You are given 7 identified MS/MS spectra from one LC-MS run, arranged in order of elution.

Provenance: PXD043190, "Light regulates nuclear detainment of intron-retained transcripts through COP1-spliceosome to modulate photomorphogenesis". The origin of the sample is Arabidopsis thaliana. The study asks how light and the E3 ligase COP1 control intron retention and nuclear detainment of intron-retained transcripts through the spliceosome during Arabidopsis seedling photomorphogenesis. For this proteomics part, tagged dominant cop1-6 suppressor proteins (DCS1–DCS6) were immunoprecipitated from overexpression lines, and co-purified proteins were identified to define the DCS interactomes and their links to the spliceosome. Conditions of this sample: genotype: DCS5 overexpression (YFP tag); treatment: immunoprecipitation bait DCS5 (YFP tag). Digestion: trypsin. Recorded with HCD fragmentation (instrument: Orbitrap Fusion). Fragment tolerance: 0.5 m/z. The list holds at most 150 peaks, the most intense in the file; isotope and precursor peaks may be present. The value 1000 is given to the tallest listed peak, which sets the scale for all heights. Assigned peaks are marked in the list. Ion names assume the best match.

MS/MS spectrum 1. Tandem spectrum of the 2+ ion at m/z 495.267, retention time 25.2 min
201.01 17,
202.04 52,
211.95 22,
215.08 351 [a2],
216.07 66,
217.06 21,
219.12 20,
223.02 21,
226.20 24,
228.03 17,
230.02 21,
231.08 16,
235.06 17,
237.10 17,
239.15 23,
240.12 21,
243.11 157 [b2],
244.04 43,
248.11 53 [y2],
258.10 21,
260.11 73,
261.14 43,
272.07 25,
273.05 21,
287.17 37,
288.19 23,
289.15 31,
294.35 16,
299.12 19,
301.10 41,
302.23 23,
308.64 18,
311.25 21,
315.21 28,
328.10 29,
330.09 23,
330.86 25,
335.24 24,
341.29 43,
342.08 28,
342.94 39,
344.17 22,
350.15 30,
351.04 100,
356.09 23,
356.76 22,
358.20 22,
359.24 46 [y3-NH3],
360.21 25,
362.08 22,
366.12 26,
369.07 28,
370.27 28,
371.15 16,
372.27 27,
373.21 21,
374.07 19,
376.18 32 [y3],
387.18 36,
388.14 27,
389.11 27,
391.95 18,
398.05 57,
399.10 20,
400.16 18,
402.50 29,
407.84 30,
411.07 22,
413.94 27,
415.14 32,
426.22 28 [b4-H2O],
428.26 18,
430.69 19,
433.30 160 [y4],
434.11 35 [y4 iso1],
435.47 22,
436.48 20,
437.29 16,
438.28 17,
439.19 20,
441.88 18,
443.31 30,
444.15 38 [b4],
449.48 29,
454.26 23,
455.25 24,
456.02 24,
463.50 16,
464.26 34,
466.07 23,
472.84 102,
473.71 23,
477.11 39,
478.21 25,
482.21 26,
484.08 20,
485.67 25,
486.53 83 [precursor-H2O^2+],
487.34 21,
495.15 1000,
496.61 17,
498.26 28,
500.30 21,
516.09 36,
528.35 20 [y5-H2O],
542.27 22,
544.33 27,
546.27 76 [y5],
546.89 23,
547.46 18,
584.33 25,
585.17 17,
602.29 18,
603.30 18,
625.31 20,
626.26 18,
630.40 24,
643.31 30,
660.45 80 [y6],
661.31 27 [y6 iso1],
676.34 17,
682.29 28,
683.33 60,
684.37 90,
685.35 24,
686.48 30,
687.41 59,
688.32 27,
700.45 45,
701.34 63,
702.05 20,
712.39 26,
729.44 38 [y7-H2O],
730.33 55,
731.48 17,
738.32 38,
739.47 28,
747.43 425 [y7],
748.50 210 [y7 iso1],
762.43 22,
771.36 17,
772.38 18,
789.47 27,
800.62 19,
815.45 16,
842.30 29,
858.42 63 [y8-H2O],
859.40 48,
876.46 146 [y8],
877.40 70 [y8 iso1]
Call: LESNLGQTK
Assignment confidence: secure
Could also be: n/a
Mods: none; Neutral mass: 988.519 Da; Termini: one end was not made by the enzyme

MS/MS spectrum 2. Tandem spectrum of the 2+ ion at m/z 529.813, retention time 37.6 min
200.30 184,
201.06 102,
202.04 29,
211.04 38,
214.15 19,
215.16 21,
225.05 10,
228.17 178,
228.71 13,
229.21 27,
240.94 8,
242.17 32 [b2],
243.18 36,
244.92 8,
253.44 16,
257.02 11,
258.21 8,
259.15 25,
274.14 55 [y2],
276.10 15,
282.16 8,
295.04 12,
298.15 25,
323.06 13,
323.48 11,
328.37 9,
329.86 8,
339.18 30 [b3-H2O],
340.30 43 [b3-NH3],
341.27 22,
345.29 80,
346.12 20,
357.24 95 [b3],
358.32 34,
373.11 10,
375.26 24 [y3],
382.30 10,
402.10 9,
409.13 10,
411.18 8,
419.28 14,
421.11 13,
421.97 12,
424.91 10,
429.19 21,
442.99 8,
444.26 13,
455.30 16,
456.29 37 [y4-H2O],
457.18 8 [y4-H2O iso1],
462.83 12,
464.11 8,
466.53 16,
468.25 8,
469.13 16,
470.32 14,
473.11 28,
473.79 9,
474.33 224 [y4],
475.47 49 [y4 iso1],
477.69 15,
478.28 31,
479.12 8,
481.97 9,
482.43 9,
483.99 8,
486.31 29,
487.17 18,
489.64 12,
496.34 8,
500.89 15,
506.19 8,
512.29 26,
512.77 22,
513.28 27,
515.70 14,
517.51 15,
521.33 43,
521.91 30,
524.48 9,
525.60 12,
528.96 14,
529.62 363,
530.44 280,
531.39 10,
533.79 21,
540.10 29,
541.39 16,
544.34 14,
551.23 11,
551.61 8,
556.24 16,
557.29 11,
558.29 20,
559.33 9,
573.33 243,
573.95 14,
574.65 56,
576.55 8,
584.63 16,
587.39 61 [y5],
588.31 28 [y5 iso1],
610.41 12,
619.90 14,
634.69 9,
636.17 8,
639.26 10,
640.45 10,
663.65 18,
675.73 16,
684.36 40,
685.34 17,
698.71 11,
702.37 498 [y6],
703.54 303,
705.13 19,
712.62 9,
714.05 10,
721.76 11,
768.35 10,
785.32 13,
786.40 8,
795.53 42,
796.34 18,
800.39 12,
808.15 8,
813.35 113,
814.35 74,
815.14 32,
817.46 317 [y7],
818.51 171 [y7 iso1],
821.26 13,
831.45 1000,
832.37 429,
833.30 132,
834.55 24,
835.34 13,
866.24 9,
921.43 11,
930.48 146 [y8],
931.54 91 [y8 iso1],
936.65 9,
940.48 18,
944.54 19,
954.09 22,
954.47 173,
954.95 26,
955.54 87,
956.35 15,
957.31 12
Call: KIDDIVTVR
Assignment confidence: secure
Could also be: n/a
Mods: none; Neutral mass: 1057.611 Da; Termini: one end was not made by the enzyme

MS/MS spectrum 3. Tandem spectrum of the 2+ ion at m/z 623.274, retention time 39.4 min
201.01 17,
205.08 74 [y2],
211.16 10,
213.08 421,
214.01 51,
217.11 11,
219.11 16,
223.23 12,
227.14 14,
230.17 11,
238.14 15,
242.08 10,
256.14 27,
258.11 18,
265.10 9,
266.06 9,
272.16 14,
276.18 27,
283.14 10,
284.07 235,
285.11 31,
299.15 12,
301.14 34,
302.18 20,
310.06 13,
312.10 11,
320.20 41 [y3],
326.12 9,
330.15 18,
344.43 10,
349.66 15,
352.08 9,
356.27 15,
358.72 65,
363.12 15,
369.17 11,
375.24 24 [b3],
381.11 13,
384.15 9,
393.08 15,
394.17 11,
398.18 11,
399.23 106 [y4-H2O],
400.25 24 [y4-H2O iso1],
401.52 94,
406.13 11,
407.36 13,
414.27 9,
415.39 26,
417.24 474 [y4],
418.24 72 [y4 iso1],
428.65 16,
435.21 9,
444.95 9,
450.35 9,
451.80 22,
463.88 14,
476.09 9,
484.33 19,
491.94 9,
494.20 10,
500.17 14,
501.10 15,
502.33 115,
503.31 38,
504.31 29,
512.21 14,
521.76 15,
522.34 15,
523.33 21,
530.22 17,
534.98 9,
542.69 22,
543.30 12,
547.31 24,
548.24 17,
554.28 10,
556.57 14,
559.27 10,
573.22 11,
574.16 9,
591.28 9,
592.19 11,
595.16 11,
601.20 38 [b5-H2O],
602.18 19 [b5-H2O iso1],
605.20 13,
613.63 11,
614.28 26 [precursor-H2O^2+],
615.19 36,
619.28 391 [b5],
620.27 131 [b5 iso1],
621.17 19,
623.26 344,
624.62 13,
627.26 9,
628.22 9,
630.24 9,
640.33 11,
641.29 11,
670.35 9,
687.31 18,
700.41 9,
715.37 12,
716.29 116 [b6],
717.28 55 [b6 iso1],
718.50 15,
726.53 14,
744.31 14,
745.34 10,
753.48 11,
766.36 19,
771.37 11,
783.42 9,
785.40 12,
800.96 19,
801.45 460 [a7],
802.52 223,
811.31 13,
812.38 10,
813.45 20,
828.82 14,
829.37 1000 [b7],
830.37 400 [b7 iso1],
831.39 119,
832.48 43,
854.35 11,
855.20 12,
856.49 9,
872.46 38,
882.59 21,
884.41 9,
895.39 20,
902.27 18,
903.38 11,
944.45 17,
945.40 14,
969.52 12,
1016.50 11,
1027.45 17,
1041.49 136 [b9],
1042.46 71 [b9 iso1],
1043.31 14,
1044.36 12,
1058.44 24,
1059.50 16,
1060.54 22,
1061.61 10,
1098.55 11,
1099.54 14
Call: SMREDPLPDAD
Assignment confidence: secure
Could also be: n/a
Mods: none; Neutral mass: 1244.533 Da; Termini: one end was not made by the enzyme

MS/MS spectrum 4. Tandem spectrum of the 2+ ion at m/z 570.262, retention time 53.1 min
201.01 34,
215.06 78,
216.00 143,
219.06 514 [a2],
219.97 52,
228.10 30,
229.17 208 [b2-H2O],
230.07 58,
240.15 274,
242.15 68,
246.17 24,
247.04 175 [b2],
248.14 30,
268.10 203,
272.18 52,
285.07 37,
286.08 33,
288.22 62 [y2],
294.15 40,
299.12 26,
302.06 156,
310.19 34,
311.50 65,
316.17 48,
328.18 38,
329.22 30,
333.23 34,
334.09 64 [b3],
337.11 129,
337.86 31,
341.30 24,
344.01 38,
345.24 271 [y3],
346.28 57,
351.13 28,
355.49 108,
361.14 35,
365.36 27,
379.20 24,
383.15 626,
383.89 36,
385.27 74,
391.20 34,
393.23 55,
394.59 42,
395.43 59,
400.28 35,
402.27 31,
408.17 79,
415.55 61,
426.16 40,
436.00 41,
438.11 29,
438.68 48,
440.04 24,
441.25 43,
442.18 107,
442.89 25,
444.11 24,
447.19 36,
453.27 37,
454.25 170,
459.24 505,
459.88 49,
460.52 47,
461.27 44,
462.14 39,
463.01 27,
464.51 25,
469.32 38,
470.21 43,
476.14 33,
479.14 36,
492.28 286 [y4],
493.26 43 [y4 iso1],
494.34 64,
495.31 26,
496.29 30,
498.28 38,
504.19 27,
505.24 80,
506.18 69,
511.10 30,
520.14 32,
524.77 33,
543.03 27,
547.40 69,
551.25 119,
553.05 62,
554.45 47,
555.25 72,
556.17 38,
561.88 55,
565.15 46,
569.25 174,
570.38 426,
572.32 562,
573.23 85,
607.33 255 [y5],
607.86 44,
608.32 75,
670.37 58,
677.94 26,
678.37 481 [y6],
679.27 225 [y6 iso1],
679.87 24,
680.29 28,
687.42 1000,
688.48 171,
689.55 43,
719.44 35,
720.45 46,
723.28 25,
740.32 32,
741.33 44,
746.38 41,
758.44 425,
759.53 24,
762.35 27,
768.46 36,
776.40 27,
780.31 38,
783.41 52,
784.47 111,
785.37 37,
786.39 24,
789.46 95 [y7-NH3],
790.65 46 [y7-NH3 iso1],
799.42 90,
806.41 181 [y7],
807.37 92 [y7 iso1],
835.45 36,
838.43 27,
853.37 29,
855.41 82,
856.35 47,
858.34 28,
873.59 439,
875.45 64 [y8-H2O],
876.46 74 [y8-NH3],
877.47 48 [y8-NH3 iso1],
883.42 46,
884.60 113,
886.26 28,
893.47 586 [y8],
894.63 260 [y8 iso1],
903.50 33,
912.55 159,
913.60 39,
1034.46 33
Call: DMSQADFGRL
Assignment confidence: secure
Could also be: n/a
Mods: none; Neutral mass: 1138.509 Da; Termini: one end was not made by the enzyme

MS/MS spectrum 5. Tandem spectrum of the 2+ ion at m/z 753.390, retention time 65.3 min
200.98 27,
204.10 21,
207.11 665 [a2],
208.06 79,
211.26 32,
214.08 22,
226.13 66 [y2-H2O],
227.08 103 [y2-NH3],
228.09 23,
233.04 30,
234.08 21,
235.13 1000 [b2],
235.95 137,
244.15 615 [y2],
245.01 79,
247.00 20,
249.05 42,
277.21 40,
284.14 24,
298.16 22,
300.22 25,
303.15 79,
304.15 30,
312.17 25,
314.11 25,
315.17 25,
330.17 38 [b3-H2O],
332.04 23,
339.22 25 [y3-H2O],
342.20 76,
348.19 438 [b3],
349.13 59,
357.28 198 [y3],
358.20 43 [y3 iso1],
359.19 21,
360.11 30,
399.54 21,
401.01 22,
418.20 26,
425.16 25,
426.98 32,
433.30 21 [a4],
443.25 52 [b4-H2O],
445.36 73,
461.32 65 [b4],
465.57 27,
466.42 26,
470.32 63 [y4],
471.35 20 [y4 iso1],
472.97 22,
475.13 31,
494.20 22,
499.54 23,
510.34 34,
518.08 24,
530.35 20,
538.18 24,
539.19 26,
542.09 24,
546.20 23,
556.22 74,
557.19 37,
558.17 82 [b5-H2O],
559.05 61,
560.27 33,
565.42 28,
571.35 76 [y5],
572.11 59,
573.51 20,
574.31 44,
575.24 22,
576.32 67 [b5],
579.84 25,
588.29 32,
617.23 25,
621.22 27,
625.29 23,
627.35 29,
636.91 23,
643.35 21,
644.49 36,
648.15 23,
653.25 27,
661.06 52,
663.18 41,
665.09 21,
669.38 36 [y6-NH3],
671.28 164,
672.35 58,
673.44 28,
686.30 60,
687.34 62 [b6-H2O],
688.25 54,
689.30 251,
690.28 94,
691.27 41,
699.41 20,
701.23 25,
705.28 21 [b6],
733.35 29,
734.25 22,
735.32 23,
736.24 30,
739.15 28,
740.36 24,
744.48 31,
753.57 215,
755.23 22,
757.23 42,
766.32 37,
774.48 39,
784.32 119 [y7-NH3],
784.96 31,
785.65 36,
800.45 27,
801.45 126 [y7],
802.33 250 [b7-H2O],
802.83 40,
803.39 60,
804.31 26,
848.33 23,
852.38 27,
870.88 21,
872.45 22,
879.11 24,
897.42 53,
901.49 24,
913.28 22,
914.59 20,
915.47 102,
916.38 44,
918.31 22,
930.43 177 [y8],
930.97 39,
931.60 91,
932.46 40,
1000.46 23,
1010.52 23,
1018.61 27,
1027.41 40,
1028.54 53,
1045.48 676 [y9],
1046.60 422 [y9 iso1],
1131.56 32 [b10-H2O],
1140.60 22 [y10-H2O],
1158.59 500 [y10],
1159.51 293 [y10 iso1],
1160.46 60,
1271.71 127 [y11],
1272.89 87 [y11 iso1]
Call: AYLLDEDDTLLPK
Assignment confidence: secure
Could also be: n/a
Mods: none; Neutral mass: 1504.765 Da; Termini: one end was not made by the enzyme

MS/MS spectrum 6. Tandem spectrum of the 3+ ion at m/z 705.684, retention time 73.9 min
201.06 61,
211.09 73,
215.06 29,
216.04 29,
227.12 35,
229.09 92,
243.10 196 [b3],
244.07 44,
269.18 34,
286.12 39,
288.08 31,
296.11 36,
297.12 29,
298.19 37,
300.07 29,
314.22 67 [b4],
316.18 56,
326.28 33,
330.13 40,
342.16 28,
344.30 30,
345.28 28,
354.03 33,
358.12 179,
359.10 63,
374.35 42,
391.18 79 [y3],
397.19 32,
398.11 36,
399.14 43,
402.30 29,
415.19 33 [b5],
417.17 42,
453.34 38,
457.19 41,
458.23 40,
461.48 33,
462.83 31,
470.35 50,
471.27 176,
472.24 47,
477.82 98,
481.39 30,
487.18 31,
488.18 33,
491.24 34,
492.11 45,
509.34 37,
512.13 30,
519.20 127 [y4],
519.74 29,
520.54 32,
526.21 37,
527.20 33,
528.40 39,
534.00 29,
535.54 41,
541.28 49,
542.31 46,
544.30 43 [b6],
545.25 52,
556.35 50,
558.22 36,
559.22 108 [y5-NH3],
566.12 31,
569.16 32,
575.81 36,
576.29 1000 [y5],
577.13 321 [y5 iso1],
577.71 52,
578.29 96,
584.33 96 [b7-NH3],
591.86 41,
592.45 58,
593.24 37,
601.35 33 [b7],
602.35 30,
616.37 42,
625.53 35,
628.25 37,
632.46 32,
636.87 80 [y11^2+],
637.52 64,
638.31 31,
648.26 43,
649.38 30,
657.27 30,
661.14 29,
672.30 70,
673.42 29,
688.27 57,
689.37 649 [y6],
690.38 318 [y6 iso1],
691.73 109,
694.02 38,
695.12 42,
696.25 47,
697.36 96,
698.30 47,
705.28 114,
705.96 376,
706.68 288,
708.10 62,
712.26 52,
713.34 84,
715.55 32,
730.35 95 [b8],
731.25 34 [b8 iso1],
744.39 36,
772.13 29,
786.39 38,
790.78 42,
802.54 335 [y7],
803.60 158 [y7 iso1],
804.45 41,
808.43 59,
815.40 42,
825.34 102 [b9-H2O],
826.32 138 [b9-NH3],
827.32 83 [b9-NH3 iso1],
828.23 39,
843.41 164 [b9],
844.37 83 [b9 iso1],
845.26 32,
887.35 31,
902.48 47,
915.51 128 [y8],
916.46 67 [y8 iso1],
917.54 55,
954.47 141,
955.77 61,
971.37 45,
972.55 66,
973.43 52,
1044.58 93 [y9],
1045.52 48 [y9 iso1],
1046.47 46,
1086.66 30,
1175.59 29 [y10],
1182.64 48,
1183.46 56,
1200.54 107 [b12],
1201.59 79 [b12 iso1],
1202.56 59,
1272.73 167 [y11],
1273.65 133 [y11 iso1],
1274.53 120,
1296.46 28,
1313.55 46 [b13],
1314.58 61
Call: GNAATEGEIPMELLLGQSER
Assignment confidence: secure
Could also be: n/a
Mods: none; Neutral mass: 2114.030 Da; Termini: one end was not made by the enzyme

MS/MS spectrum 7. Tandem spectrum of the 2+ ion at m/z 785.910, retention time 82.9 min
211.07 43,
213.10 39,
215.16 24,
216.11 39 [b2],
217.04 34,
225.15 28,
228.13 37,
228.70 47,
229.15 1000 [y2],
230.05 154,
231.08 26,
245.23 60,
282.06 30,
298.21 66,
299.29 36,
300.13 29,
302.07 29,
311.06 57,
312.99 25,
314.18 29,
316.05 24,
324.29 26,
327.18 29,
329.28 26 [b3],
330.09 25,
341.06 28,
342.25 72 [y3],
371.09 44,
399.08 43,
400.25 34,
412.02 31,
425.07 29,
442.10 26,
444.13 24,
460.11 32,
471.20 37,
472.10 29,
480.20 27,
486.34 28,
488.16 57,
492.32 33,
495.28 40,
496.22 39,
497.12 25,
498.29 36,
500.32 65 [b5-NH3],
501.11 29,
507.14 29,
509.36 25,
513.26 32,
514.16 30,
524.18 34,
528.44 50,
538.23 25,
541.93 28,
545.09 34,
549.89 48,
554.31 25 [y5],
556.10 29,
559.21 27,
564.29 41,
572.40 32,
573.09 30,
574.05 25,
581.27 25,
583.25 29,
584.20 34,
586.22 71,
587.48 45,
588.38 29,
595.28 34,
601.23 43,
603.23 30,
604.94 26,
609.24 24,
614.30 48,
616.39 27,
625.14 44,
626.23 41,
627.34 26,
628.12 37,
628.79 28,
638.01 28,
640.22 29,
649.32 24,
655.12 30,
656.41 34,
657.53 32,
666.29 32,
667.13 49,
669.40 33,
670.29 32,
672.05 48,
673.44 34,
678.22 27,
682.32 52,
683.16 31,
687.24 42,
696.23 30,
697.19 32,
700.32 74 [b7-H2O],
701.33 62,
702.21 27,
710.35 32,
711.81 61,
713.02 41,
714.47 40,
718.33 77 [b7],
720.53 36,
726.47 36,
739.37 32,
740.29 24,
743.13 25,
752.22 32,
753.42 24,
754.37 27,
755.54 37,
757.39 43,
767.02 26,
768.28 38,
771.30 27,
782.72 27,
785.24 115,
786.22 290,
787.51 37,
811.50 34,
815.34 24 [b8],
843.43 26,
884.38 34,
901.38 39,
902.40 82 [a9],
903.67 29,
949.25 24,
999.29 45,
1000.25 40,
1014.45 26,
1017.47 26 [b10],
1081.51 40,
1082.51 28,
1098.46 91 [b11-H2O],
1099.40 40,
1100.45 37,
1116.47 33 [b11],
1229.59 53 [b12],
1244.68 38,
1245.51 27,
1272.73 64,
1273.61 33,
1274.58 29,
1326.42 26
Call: NTLMGSNPDSVLLPL
Assignment confidence: probable
Could also be: n/a
Mods: none; Neutral mass: 1569.805 Da; Termini: one end was not made by the enzyme